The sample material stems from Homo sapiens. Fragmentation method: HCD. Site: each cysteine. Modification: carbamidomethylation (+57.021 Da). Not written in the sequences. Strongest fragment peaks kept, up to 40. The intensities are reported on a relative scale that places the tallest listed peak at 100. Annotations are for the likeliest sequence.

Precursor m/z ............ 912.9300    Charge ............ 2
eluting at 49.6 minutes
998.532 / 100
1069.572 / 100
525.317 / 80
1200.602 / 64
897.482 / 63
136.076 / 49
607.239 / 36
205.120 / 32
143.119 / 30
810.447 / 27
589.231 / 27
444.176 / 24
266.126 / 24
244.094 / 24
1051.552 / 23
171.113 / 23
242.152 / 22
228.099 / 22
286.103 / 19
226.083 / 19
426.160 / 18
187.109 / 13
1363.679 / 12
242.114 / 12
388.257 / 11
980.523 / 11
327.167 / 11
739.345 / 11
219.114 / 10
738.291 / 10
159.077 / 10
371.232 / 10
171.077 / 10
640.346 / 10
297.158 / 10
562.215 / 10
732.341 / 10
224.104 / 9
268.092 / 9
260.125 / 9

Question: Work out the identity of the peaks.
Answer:
388.257,y(3) +QLK
525.317,y(4) +H
640.346,y(5) +D
810.447,y(7) +GL
897.482,y(8) +S
998.532,y(9) +T
1069.572,y(10) +A
1200.602,y(11) +M
1363.679,y(12) +Y
371.232,y(3)-NH3
980.523,y(9)-H2O
1051.552,y(10)-H2O
286.103,b(3)-H2O
444.176,b(5)-H2O
607.239,b(6)-H2O
738.291,b(7)-H2O
143.119,internal GL-CO
159.077,internal TG
171.113,internal GL
242.114,internal TGT-H2O
242.152,internal QL
260.125,internal TGT
266.126,internal HQ
136.076,imm. Y

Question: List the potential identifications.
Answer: DSTGTYMATSGLDHQLK
Chance of being right: 0.99

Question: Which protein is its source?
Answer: WD repeat-containing protein 46 (WDR46, O15213), residues 368 to 384.

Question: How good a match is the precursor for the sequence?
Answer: The calculated m/z comes out at 912.9253, for an error of +5.2 ppm.

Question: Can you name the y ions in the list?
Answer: y3, y4, y5, y7, y8, y9, y10, y11 and y12.

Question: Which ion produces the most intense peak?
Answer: Assignment for m/z 998.532: y(9), i.e. the last 9 residues (TSGLDHQLK), charge 1+.